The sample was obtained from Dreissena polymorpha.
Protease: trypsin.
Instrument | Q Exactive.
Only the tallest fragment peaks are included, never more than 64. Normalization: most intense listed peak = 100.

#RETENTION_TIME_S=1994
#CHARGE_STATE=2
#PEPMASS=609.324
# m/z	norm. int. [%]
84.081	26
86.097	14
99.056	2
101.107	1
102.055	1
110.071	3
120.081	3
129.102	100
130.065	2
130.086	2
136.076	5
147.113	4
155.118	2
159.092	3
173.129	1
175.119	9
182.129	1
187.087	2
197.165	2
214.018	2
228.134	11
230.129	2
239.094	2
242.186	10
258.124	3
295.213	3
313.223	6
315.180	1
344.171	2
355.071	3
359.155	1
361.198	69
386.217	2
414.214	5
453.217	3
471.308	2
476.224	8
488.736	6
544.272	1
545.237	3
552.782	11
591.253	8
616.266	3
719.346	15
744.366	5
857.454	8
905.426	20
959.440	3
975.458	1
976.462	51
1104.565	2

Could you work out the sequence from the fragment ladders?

The 2+ precursor at m/z 609.324 corresponds to a neutral mass of 1216.633 Da.

y ladder as read from the C-terminus, with water plus a proton (19.018) as the base:
y1 175.119: +156.101 = R
y2 361.198: +186.079 = W
y3 476.224: +115.026 = D
y4 591.253: +115.029 = D
y5 719.346: +128.093 = K
y6 905.426: +186.080 = W
y7 976.462: +71.036 = A
y8 1104.565: +128.103 = K
The gap from the last y ion to the whole peptide (MH+) is 113.08, which corresponds to L/I

b series from the N-terminal end, starting value H+ (1.007):
b2 242.186: +241.179 = possibly K + L/I (order not shown)
b3 313.223: +71.037 = A
b? 857.454: +544.231 = an unassigned stretch
Last b ion to whole peptide (MH+, less water): 342.18 = possibly R + W (order not shown)

The peptide IKAWKDDWR is the match, with a theoretical mass of 1216.635 Da. The mass differences alone cannot distinguish L from I.

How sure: confident
Peak assignments: Imm-K-NH3 84.081, Imm-L/I 86.097, Imm-K 101.107, Imm-W 159.092, y1 175.119, int. AW-CO 230.129, b2 242.186, int. AW 258.124, b3-H2O 295.213, b3 313.223, int. WK 315.180, y2-NH3 344.171, int. KDD 359.155, y2 361.198, int. KAW 386.217, y6²⁺ 453.217, y3 476.224, y7²⁺ 488.736, y8-NH3²⁺ 544.272, int. WKDD 545.237, y8²⁺ 552.782, y4 591.253, y5 719.346, b7 857.454, y6 905.426, y7-NH3 959.440, y7 976.462, y8 1104.565